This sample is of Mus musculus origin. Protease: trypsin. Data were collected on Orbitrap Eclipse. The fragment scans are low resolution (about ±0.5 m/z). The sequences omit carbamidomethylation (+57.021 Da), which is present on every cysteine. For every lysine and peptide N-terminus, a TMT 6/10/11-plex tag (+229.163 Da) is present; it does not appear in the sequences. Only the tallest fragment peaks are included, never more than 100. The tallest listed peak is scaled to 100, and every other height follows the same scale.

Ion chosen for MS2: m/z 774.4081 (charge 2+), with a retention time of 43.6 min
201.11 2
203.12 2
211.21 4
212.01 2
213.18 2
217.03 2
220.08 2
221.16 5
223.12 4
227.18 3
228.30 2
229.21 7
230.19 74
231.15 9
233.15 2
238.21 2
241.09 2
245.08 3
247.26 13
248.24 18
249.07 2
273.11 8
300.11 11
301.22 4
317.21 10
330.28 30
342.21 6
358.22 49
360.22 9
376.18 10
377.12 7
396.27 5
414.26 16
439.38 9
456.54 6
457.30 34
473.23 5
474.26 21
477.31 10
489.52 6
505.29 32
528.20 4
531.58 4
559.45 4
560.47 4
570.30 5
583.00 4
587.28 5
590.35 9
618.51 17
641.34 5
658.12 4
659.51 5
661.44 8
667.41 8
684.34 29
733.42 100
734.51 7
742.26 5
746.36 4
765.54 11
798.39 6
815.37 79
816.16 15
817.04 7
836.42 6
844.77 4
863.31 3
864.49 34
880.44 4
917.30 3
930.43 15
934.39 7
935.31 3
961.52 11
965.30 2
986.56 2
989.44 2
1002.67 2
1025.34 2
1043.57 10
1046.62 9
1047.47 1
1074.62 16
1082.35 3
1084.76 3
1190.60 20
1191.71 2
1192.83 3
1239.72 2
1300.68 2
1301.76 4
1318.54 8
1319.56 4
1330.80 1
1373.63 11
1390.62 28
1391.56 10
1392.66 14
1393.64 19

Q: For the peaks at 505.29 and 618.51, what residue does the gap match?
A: Gap of 113.22 observed, consistent with residue mass 113.08 for leucine or isoleucine (L/I).

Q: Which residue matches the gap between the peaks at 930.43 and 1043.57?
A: Peak-to-peak difference 113.14; matches leucine or isoleucine (L/I), residue mass 113.08.

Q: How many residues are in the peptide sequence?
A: Residue count: 11.

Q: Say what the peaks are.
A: y2-NH3 = 273.11, a1 = 330.28, b1 = 358.22, y3-NH3 = 360.22, y4 = 474.26, a2 = 477.31, b2 = 505.29, y5-NH3 = 570.30, y5 = 587.28, a3 = 590.35, b3 = 618.51, y6-NH3 = 667.41, y6 = 684.34, b4 = 733.42, b4 13C = 734.51, p-H2O^2+ = 765.54, y7-NH3 = 798.39, y7 = 815.37, a5 = 836.42, b5 = 864.49, y8 = 930.43, b6 = 961.52, y9 = 1043.57, a7 = 1046.62, b7 = 1074.62, y10 = 1190.60, y10 13C = 1191.71, b10 = 1373.63

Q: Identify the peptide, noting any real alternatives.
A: QFIDMPLPSDR (high)